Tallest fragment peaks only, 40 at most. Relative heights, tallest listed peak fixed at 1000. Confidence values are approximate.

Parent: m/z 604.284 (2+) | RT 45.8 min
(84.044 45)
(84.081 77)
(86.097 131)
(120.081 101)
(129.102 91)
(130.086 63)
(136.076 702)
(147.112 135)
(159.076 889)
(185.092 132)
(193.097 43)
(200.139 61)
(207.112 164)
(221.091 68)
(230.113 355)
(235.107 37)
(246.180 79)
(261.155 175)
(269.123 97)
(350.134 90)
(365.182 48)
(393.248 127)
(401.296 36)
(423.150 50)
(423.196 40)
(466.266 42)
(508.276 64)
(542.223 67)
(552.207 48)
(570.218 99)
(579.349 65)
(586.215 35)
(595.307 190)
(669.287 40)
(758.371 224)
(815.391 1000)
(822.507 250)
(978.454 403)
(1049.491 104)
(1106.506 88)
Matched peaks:
m/z 147.112: y_1
m/z 246.180: y_2
m/z 393.248: y_3
m/z 508.276: y_4
m/z 595.307: y_5
m/z 758.371: y_6
m/z 815.391: y_7
m/z 978.454: y_8
m/z 1049.491: y_9
m/z 1106.506: y_10
m/z 159.076: b_2
m/z 230.113: b_3
m/z 129.102: y_1-H2O
m/z 130.086: y_1-NH3
m/z 193.097: internal-YG-CO
m/z 207.112: internal-AY-CO
m/z 221.091: internal-YG
m/z 235.107: internal-AY
m/z 350.134: internal-SDF
m/z 423.150: internal-GYSD
m/z 84.081: immonium K-NH3
m/z 120.081: immonium F
m/z 136.076: immonium Y
Proposed peptide: TGAYGYSDFVK
Confidence: 0.99
Bond coverage: 10 of 10 | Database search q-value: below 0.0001 | Neutral mass: 1206.553 Da | Order not shown by the fragments: none

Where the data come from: Biological source: Schistosoma mansoni. Conditions of this sample: material: esophageal fragment of adult worm; time: adult, 45 days after mouse infection. Digest: trypsin. What were the spectra measured on? Q Exactive HF.